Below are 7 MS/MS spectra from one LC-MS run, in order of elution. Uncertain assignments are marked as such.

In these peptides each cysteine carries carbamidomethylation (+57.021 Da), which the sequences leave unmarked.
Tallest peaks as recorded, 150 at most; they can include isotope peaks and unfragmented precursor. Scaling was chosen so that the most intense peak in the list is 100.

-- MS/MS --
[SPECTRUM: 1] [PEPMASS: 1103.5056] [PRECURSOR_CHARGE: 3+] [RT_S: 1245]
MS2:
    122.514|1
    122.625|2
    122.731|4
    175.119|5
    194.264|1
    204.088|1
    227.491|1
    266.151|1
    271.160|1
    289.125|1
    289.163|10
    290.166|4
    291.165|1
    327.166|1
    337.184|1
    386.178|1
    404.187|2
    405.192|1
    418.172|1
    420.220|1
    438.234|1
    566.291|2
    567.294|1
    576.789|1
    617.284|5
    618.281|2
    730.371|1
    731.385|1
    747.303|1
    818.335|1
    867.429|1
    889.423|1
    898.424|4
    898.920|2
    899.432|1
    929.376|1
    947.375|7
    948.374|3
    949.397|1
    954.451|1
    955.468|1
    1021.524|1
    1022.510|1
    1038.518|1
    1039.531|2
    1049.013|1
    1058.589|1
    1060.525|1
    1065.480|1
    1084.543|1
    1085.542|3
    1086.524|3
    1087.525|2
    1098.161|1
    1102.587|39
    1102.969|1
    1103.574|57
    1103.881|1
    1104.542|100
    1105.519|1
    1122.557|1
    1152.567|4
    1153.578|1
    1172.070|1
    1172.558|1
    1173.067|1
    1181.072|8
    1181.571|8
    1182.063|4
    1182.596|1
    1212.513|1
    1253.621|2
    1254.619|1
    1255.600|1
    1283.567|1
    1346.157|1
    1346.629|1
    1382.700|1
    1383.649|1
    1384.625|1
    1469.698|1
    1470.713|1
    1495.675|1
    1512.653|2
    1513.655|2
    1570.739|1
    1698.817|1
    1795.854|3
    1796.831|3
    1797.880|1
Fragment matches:
175.12  y1
266.15  int(PPA)
327.17  int(TQP)
418.17  b3
438.23  int(PPAAT)
566.29  int(PPAATQ)
567.29  int(PPAATQ) isotope
576.79  y10++
617.28  y5
730.37  y6
747.30  b6
818.34  b7
867.43  y7
889.42  y16-H2O++
898.42  y16++
898.92  y16++ isotope
929.38  b8-H2O
947.38  b8
948.37  b8 isotope
954.45  y8
1152.57  y10
1153.58  y10 isotope
1172.07  y22-H2O++
1181.07  y22++
1181.57  y22++ isotope
1182.06  y22++ 2nd isotope
1212.51  b11
1253.62  y11
1254.62  y11 isotope
1283.57  b12
1384.63  b13
1469.70  y13
1470.71  y13 isotope
1512.65  b14
1513.66  b14 isotope
1570.74  y14
1698.82  y15
1795.85  y16
Peptide candidates:
- KCEAEEAEPPAATQPQTSETPTSHLPESER selected as M+1, probability 99%
Mods: only the fixed ones

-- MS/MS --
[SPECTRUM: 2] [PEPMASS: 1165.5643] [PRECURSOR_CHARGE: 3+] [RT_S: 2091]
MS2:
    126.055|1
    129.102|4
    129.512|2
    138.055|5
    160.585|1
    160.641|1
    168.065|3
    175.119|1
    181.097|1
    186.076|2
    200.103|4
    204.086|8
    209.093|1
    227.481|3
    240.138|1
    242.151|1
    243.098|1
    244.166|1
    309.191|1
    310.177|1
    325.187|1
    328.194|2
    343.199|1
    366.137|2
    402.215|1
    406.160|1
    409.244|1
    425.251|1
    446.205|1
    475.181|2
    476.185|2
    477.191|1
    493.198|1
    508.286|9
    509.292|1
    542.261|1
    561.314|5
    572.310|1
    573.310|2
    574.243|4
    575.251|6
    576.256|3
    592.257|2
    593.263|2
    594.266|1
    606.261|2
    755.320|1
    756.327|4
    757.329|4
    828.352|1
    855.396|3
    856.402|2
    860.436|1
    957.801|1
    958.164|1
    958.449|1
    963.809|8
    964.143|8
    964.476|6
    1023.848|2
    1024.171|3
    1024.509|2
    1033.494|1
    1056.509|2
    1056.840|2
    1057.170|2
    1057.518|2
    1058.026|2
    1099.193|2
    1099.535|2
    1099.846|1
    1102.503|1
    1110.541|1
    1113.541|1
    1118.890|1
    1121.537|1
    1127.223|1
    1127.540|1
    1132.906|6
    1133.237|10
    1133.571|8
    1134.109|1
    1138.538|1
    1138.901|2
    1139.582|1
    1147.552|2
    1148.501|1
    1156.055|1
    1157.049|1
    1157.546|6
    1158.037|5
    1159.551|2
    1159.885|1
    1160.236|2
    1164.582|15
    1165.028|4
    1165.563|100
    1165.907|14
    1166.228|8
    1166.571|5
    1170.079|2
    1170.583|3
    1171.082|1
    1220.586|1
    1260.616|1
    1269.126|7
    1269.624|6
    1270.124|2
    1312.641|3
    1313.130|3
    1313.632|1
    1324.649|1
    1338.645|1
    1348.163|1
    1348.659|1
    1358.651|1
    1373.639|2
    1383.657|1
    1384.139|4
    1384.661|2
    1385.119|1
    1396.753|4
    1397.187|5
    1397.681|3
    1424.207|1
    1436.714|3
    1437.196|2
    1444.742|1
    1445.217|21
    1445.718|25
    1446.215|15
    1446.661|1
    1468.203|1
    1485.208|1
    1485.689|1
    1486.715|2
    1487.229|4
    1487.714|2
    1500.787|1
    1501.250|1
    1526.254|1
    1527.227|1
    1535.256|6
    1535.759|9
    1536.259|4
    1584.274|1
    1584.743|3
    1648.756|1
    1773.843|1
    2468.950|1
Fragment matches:
175.12  y1
200.10  b2
328.19  b3
402.22  y3-NH3
425.25  b4
508.29  b5-H3PO4
509.29  b5-H3PO4 isotope
561.31  y5
606.26  b5
958.45  b9
1099.19  y30+++
1099.54  y30+++ isotope
1113.54  b21-H2O++
1121.54  y20++
1132.91  precursor-H3PO4+++
1133.24  precursor-H3PO4+++ isotope
1133.57  precursor-H3PO4+++ 2nd isotope
1138.54  b11-H2O
1147.55  y10-NH3
1157.05  b22-H2O++
1157.55  b22-NH3++
1159.55  precursor-H2O+++
1159.89  precursor-H2O+++ isotope
1165.56  precursor+++
1165.91  precursor+++ isotope
1170.08  y21++
1170.58  y21++ isotope
1171.08  y21++ 2nd isotope
1220.59  y22++
1260.62  y23-NH3++
1269.13  y23++
1269.62  y23++ isotope
1270.12  y23++ 2nd isotope
1312.64  y24++
1338.65  y12
1348.16  y25++
1348.66  y25++ isotope
1436.71  y27-NH3++
1445.22  y27++
1445.72  y27++ isotope
1446.22  y27++ 2nd isotope
1486.72  y28-H3PO4++
1487.23  y28-H3PO4++ isotope
1527.23  y28-NH3++
1535.26  y29-H3PO4++
1535.76  y29-H3PO4++ isotope
1536.26  y29-H3PO4++ 2nd isotope
1584.27  y29++
Peptide candidates:
- AQKPT[Phospho]PPASPTPQPAQERPPSSPVYEDAAPFR, probability 90%
Mods: phosphorylation on T5

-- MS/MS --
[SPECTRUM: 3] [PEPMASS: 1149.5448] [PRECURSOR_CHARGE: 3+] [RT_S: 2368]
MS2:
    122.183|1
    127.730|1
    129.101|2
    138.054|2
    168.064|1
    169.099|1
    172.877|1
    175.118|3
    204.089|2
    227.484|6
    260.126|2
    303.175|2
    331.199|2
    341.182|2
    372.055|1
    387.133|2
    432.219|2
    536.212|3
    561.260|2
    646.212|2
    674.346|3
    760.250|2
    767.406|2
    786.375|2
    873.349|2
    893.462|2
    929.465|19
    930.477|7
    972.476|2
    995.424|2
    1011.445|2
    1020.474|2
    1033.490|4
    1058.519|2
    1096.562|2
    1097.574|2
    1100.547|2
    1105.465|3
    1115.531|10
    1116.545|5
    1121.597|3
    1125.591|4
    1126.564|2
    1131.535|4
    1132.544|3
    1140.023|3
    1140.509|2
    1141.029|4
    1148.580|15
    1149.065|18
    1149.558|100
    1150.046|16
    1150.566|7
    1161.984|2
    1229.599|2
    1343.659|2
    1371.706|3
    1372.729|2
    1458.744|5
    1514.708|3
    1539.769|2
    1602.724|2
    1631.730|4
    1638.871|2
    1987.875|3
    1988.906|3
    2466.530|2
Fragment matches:
175.12  y1
260.13  b3
303.18  y2
341.18  b4-H2O
387.13  int(PCE)
432.22  y3
561.26  y4
646.21  int(PCESGD)
674.35  y5
929.47  y8
930.48  y8 isotope
1058.52  y9
1115.53  y10
1125.59  b13
1371.71  b15
1458.74  b16
1514.71  y14
1987.88  y18
1988.91  b21
Peptide candidates:
- SATVKPGAVGAGEFVSPCESGDNLGEPSALEEQR selected as M+1, probability 75%
- SATVKPGAVGAGEFVSPCESGDN[Deamidated]LGEPSALEEQR, probability 15%

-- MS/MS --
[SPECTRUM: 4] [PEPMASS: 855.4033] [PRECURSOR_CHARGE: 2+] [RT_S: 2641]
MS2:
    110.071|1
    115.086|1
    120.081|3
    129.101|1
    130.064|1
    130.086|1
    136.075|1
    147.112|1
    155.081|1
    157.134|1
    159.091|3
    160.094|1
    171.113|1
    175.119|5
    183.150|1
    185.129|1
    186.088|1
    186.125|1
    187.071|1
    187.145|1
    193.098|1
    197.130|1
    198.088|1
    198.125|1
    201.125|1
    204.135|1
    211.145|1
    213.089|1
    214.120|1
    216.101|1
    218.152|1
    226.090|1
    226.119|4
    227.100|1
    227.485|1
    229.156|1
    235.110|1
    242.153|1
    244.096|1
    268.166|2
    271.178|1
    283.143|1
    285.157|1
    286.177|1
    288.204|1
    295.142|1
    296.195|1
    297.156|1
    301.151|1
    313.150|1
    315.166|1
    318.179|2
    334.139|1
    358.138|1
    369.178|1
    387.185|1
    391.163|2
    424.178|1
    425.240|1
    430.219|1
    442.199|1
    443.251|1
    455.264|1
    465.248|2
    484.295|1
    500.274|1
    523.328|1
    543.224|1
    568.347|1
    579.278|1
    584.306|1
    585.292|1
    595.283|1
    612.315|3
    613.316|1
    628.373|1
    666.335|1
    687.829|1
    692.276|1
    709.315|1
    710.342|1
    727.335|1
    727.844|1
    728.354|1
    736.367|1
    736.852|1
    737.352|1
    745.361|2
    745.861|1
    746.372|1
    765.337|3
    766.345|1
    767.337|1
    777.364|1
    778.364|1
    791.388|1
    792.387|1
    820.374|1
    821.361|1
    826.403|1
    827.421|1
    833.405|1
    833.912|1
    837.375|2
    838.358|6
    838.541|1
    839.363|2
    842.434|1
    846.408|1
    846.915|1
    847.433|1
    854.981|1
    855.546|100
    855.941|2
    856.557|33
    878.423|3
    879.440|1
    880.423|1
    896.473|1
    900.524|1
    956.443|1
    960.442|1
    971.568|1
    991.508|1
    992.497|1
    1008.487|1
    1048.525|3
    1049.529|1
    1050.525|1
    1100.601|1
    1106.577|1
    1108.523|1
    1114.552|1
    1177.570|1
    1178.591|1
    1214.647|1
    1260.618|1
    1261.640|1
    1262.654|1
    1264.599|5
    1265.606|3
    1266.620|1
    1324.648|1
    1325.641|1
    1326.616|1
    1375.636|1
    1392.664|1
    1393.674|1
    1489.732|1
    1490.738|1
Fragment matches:
136.08  imm Y
175.12  y1
193.10  a2
271.18  y2-NH3
288.20  y2
295.14  int(PQS-H2O)
313.15  int(PQS)
387.19  int(SEGL)
579.28  y4
687.83  y12-H2O++
736.85  y13-NH3++
737.35  y13-NH3++ isotope
745.36  y13++
745.86  y13++ isotope
765.34  y6
766.35  y6 isotope
846.41  precursor-H2O++
846.92  precursor-H2O++ isotope
878.42  y7
991.51  y8
1048.53  y9
1049.53  y9 isotope
1050.53  y9 2nd isotope
1177.57  y10
1264.60  y11
1265.61  y11 isotope
1266.62  y11 2nd isotope
1375.64  y12-NH3
1392.66  y12
1393.67  y12 isotope
1489.73  y13
1490.74  y13 isotope
Peptide candidates:
- GYPQSEGLLGECMIR, probability 99%
Mods: only the fixed ones

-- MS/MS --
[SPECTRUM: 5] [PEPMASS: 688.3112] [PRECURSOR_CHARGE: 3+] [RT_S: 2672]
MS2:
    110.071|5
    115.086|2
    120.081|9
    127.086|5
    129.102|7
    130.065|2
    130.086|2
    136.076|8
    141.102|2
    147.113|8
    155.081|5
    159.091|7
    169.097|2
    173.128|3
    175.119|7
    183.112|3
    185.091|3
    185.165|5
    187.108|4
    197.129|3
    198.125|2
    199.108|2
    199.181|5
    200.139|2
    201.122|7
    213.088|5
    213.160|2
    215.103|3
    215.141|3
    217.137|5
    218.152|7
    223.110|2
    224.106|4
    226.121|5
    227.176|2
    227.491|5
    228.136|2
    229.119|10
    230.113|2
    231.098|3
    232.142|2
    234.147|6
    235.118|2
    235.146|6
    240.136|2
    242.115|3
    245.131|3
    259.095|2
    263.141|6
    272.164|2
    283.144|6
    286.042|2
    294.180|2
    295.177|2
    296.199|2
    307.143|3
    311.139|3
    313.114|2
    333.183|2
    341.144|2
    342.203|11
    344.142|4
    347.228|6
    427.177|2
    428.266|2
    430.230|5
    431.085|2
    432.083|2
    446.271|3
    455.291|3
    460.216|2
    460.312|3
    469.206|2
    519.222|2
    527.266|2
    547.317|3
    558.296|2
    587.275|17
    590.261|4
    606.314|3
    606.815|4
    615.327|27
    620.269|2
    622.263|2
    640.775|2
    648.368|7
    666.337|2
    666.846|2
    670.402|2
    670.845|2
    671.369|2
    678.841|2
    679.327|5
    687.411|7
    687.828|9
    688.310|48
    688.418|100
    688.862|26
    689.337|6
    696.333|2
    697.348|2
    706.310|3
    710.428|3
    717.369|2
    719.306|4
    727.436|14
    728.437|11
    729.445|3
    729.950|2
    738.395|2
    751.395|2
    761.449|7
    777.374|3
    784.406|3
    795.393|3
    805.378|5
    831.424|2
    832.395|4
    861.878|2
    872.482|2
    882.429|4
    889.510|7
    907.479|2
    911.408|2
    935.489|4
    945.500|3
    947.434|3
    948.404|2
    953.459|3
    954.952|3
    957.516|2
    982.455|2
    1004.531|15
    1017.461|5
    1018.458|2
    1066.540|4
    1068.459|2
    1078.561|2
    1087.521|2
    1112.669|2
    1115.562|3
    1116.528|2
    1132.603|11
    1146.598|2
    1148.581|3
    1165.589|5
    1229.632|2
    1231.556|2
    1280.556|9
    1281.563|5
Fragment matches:
127.09  a2
129.10  y1-H2O
130.09  y1-NH3
147.11  y1
155.08  b2
200.14  y2-H2O
201.12  y2-NH3
218.15  y2
224.11  b3-H2O
242.12  b3
333.18  y3
430.23  y4
590.26  y5
679.33  y12++
706.31  b7
719.31  y6
805.38  b8
832.40  y7
861.88  y15++
911.41  y16++
947.43  y8
954.95  y17++
1017.46  b10
1018.46  b10 isotope
1116.53  b11
1231.56  b12
Peptide candidates:
- GPSVDVEVPDVDLECPDAK plus a sodium ion in place of a proton (+21.982 Da), site not determined, probability 90%

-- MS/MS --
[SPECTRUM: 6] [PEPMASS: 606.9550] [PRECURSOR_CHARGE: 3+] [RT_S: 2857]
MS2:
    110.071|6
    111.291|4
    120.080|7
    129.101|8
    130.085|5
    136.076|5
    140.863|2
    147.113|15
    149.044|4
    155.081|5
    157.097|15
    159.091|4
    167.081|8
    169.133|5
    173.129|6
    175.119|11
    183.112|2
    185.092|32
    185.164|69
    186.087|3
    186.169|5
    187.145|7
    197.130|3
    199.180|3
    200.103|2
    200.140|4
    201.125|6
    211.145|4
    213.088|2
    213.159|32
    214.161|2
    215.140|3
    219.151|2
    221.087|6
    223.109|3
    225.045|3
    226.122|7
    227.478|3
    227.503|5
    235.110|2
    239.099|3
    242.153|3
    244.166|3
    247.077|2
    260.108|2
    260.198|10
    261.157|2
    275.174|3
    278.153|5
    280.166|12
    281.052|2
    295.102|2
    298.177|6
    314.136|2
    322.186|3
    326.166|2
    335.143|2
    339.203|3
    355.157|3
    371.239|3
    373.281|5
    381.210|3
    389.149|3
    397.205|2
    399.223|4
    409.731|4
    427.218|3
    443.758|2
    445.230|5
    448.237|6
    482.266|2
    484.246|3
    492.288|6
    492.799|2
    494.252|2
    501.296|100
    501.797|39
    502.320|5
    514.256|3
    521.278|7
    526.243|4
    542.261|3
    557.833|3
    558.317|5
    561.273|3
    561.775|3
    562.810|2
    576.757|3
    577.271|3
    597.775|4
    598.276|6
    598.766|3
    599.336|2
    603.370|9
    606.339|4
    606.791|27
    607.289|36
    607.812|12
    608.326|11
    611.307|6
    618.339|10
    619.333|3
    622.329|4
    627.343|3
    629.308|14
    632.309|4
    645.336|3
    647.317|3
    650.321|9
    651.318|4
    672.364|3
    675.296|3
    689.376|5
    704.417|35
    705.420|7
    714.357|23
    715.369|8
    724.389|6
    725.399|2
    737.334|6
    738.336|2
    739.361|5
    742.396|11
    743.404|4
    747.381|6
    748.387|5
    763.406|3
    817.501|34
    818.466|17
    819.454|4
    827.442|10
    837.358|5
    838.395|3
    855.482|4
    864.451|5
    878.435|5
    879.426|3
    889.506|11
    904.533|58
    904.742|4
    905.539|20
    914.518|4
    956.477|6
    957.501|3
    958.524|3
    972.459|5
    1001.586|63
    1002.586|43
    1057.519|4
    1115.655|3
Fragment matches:
155.08  b2
175.12  y1
397.21  b4
448.24  y3
484.25  b5
618.34  y5
747.38  y6
748.39  y6 isotope
878.44  y7
Peptide candidates:
- GPELSAQEQMEGLLCR selected as M+1, probability 50%

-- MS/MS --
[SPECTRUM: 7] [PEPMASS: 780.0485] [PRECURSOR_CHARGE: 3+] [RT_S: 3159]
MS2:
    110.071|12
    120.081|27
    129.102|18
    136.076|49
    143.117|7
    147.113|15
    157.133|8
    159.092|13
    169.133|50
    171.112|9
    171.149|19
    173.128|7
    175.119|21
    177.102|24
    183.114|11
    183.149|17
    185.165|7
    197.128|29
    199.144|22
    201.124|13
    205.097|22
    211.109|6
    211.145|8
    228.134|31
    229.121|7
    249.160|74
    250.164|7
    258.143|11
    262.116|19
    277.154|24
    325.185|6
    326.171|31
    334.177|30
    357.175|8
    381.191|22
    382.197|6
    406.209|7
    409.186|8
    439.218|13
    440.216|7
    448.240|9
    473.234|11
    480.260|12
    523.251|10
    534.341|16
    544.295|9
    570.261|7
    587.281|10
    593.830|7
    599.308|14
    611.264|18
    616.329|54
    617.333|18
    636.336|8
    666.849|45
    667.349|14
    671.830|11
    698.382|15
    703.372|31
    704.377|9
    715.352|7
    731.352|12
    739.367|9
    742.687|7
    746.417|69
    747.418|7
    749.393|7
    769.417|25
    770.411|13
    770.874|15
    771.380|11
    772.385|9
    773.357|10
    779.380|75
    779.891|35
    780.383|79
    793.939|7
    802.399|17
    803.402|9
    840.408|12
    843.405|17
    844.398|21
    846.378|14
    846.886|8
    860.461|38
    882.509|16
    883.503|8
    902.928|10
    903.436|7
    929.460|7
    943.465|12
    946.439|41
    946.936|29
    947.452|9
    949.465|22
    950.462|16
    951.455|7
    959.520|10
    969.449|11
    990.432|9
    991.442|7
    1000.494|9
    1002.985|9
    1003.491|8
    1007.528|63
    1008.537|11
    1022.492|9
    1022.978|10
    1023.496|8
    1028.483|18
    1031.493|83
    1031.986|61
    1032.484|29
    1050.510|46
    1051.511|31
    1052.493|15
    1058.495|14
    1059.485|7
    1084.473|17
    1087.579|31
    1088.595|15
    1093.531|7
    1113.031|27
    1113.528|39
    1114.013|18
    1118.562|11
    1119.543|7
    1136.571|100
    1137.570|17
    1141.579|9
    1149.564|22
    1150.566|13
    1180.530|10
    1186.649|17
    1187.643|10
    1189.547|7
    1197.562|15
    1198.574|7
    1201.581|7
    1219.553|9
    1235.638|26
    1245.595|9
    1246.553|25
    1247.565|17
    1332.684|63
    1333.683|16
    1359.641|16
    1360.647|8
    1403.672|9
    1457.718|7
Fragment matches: no assignments
Peptide candidates: unknown

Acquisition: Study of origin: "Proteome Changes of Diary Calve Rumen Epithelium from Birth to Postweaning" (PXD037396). The sample comes from Bos taurus. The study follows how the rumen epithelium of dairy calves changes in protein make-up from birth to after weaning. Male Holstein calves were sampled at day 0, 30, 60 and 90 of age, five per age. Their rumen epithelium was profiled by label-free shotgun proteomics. Sample details: strain: Holstein; material: rumen epithelium. Peptides were produced with trypsin as the protease. Instrument: Q Exactive HF; fragmentation: HCD.